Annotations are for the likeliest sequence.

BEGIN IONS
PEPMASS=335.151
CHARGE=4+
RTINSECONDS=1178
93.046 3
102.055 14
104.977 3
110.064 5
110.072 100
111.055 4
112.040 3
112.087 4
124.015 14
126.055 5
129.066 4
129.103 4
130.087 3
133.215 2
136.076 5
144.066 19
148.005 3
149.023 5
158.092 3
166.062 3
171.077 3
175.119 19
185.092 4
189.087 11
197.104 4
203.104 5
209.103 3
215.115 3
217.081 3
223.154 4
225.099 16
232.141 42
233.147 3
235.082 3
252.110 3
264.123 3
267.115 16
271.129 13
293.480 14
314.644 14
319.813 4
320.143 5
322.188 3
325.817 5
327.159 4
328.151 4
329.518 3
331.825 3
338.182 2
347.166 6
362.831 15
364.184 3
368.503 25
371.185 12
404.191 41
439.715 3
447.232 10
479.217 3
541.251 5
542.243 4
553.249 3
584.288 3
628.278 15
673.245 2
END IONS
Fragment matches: [(102.055, "immonium E"), (110.072, "immonium H"), (112.087, "immonium R-NH3"), (158.092, "y1-NH3"), (175.119, "y1"), (189.087, "a2"), (197.104, "internal SH-CO"), (215.115, "y2-NH3"), (217.081, "b2"), (225.099, "internal SH"), (232.141, "y2"), (252.110, "internal NH"), (271.129, "y5++"), (293.480, "y8+++"), (314.644, "y6++"), (338.182, "internal HIS"), (347.166, "y3"), (371.185, "y7++"), (404.191, "y4"), (439.715, "y8++"), (541.251, "y5"), (628.278, "y6")]
Call: DTENHISHGDGR - secure, 99%
Modifications: none | Molecular formula: C52H80N20O22 | Monoisotopic mass: 1336.5756 Da | Organism: Mus musculus | Precursor neutral mass: 1336.575 Da | Order not shown by the fragments: D1-T2, E3-N4

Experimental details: The sample analysed here came from Mus musculus. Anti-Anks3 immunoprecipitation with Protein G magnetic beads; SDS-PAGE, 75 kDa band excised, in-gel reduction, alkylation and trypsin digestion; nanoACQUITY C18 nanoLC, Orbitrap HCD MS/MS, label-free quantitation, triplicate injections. Conditions of this sample: strain: Pkd1 flox/flox; Pax8rtTA; TetOCre; material: primary kidney cell culture; extract: anti-Anks3 immunoprecipitate, 75 kDa gel band. The protease here was trypsin. Spectrometer: Q Exactive Plus.